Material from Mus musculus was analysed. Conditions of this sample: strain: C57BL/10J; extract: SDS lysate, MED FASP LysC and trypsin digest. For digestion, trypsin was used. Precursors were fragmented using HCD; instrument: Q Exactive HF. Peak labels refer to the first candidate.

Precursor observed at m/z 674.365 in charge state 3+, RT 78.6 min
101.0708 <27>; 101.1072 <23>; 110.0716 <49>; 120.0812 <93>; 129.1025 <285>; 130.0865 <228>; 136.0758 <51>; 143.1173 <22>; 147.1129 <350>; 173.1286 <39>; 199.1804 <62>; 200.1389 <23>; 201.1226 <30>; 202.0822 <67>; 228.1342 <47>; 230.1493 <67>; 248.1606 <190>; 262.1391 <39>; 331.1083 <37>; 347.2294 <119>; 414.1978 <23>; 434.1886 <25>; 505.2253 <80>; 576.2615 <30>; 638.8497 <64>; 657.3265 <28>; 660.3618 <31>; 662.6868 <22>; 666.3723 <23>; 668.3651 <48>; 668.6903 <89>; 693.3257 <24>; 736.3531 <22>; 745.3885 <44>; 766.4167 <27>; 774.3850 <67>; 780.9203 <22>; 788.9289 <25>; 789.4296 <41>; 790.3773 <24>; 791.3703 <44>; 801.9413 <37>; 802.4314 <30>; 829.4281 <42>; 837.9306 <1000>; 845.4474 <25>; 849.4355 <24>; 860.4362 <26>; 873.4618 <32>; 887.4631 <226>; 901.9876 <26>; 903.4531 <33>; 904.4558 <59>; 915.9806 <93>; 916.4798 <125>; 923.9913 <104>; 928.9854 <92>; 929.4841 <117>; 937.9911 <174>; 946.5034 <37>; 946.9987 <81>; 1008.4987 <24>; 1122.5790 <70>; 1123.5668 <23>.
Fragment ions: b13++ 837.9306; y1 147.1129; y1-H2O 129.1025; y1-NH3 130.0865; b14++ 887.4631; y2 248.1606; b15++ 937.9911; y3 347.2294; b15-H2O++ M+1 929.4841; immonium F 120.0812; b15-H2O++ 928.9854; precursor-NH3+++ 668.6903; b2 202.0822; y2-H2O 230.1493; b10++ 638.8497; precursor-H2O+++ 668.3651; NL internal 228.1342; y6 745.3885; VT-CO internal 173.1286; VT internal 201.1226; immonium Q 101.0708; y14-NH3++ 901.9876; b7 860.4362; y13-NH3++ 845.4474; immonium K 101.1072; NL-CO internal 200.1389
Peptide: SNLNRQFLFRPWDVTK
Match probability: 0.90
Alternative assignments: none found
Chemical formula: C93H141N27O24 | Calculated monoisotopic mass: 2020.0643 Da | Matched intensity: 68% | Protein match: Ubiquitin-like modifier-activating enzyme 1 (Uba1, Q02053) | Organism: Mus musculus | Measured neutral mass: 2020.073 Da | Order not fixed by the main ion series: S1-N2, L3-F7, L8-R10, P11-D13